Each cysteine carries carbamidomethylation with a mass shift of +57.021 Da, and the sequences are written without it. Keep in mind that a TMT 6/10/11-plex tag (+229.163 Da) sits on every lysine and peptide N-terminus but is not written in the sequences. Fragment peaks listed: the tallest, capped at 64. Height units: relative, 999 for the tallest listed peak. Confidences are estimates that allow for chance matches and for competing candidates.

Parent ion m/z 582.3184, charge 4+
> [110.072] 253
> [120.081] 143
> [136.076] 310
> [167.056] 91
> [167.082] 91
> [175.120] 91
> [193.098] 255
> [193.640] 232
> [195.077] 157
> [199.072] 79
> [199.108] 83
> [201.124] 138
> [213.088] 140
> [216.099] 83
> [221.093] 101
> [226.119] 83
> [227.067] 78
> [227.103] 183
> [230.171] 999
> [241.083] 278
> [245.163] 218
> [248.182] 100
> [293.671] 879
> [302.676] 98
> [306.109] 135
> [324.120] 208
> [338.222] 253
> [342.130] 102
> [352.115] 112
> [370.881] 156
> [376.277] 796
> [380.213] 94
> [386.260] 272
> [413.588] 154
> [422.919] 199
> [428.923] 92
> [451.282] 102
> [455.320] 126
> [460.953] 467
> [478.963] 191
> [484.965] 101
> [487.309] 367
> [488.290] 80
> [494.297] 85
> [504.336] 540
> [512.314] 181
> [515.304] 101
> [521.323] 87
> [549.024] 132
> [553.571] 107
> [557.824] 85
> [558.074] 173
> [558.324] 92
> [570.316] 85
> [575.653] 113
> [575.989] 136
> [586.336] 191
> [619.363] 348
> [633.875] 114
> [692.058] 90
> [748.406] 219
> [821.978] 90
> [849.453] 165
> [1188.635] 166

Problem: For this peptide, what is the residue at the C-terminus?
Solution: It is lysine (K).

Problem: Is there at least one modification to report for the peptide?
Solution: Yes. The peptide carries the following: phosphorylation on S3.

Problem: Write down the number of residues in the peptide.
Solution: It has 13 residues.

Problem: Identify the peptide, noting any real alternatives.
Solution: RMS(+79.97)PKPELTEDQK
P(correct): 99%

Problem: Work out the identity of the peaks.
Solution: y1+ 376.277; y2+ 504.336; y3+ 619.363; y4+ 748.406; y5+ 849.453; y8+ 1188.635; y10++ 821.978; b1++ 193.640; b5+++ 380.213; y2-NH3+ 487.309; b3-H3PO4+ 586.336; b3-H3PO4++ 293.671; b7-H3PO4++ 633.875; precursor-H3PO4++++ 557.824; whole tag 230.171; precursor-H3PO4++++ M+1 558.074; precursor-H3PO4++++ M+2 558.324

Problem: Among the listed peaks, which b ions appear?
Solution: b1 and b5.

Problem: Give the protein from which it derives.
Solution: Centrin-2 (Cetn2, Q9R1K9), residues 18 to 30.

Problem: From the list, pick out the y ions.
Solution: y1, y2, y3, y4, y5, y8 and y10.

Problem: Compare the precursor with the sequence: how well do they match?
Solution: Expected m/z 582.3166; deviation +3.1 ppm.